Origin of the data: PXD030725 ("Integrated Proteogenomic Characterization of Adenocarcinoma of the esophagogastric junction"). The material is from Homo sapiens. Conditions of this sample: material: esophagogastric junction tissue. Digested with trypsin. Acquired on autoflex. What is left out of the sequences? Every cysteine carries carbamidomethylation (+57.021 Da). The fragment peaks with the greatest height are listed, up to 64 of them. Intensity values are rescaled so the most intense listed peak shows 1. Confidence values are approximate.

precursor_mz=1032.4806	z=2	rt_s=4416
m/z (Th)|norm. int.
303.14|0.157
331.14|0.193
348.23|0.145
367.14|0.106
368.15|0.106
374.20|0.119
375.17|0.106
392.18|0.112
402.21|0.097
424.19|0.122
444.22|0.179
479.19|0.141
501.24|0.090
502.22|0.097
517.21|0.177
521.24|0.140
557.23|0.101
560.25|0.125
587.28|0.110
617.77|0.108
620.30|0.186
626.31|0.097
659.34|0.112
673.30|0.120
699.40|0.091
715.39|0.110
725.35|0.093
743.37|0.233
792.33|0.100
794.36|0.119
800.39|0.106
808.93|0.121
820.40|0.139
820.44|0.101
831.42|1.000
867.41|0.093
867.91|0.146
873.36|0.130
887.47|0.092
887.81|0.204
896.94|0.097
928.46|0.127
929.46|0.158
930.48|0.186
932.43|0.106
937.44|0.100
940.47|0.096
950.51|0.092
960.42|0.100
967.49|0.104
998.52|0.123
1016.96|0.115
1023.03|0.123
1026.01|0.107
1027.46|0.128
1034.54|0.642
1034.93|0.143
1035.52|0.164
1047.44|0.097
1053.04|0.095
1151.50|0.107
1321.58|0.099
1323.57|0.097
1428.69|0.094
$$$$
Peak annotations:
831.42 y7
1321.58 y11
867.41 y15(2+)
331.14 b3
501.24 b5
743.37 b7
800.39 b8
960.42 b9
502.22 y4-H2O
303.14 a3
932.43 a9
867.91 y15(2+)+i
Matches:
1) CGIIGEIGCSWPLTESER [90%]
Calculated mass: 2062.9452 Da
Error: +0.7 ppm
Intensity explained: 26%
Bond coverage: 6 of 17
Observed mass: 2062.947 Da